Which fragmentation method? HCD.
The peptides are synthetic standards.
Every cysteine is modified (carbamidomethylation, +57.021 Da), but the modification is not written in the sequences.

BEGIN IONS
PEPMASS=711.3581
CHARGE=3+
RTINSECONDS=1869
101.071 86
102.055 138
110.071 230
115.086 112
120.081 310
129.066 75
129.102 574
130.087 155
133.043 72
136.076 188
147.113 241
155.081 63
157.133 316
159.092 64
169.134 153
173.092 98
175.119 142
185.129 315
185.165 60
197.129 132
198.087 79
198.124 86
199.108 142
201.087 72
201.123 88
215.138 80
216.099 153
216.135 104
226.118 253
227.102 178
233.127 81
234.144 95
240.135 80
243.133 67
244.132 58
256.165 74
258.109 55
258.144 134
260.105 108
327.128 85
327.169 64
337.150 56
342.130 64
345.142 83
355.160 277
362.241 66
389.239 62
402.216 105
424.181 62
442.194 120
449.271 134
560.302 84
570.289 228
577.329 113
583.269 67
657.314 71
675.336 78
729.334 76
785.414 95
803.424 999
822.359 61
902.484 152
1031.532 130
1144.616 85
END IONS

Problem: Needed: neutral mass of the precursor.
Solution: Computed: 2131.052 Da. Method: (m/z − 1.00728) × 3.

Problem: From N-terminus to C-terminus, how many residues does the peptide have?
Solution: Residues: 19.

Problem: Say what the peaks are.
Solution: y1 at 147.113, y2 at 234.144, y3 at 362.241, y4 at 449.271, y5 at 577.329, y7 at 803.424, y7^2 at 402.216, y8 at 902.484, y9 at 1031.532, y10 at 1144.616, b2 at 185.129, b3 at 256.165, b7 at 729.334, y1-18 at 129.102, y1-17 at 130.087, y2-18 at 216.135, y5-17 at 560.302, y7-18 at 785.414, b6-17 at 583.269, a2 at 157.133, int(ENT-18) at 327.128, int(PEQ-18) at 337.150, int(ENT) at 345.142, int(PEQ) at 355.160, int(PEQS) at 442.194, int(PEQSK) at 570.289, int(PEQSKS) at 657.314, immonium Q at 101.071, immonium E at 102.055

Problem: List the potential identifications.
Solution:
* LAAENTEMQIEVPEQSKSK (very strong)